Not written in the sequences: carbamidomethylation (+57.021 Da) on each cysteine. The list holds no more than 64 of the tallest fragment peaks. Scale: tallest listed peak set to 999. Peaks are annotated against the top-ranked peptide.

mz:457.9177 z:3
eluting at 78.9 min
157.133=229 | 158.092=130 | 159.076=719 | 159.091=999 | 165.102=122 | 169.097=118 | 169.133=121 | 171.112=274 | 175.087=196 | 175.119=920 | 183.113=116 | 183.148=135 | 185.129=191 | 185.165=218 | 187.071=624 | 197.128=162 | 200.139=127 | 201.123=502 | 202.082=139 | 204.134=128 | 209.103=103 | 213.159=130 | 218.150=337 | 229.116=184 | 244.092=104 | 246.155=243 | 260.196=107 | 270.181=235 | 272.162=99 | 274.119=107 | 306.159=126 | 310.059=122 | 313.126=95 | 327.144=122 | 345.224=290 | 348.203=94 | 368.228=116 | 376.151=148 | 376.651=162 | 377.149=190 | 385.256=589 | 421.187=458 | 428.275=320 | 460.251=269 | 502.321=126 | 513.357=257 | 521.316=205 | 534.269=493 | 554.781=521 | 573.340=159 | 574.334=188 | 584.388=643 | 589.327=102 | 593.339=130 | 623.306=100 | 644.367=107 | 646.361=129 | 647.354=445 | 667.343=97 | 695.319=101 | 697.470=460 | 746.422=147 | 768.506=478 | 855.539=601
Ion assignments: 159.091 immonium W | 175.119 y1 | 159.076 a2 | 584.388 y5 | 187.071 b2 | 855.539 y8 | 385.256 y3 | 768.506 y7 | 697.470 y6 | 428.275 y8++ | 513.357 y4 | 157.133 internal AL-CO | 521.316 y9++ | 185.129 internal AL | 593.339 y11++ | 158.092 y1-NH3 | 200.139 internal AK | 368.228 y3-NH3 | 274.119 internal SW | 244.092 b3 | 272.162 internal SAL
Interpretation: ADGSWSALAKPLR (prob. 99%)
Modified residues: none | Formula: C61H98N18O18 | Error: +0.5 ppm | Matched intensity: 49% | Cleavages seen: 10 of 12 | From protein: S-adenosylmethionine:tRNA ribosyltransferase-isomerase (queA, Q5LRA3) | Residues the ladder does not order: A1-D2, P11-L12
Probably co-isolated: GLVLLGCGK (2+), giving 171.112 b2 | 204.134 y2 | 270.181 b3 | 421.187 y4 | 534.269 y5 | 647.354 y6 | 746.422 y7

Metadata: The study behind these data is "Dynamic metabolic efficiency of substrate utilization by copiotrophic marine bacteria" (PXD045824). The study's record names Alteromonas macleodii and Ruegeria pomeroyi DSS-3. Two copiotrophic marine bacteria, Ruegeria pomeroyi DSS-3 and Alteromonas macleodii MIT1002, were grown in batch culture on glucose, acetate, or both at equal carbon equivalents. Growth, uptake, respiration and gene and protein expression were followed through the growth cycle to understand determinants of bacterial growth and carbon use efficiency. Proteomes of biological triplicates were measured by label-free LC-MS/MS. Conditions of this sample: strain: DSS-3; material: cells; medium: acetate. The protease here was trypsin. Spectra from Orbitrap Fusion.